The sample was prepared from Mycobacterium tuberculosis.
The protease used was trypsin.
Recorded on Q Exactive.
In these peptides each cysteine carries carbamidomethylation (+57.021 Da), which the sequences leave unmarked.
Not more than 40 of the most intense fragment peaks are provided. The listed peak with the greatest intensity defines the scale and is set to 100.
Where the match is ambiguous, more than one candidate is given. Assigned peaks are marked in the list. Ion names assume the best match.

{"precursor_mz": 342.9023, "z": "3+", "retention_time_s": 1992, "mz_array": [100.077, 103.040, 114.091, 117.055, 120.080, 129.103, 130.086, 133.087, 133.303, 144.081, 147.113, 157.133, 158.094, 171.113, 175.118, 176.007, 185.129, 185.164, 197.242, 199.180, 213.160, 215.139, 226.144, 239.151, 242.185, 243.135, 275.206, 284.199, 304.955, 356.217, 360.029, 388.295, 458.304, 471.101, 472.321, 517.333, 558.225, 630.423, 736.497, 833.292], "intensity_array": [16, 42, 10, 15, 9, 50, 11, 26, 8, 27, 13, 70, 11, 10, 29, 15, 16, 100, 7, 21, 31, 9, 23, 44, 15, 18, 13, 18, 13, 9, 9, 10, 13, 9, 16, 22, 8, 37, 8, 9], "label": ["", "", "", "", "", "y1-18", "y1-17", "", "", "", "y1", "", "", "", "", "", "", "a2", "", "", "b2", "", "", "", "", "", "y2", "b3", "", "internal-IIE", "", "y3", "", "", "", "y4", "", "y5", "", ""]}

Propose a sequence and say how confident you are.
#1 LVAIIELKK (near certain)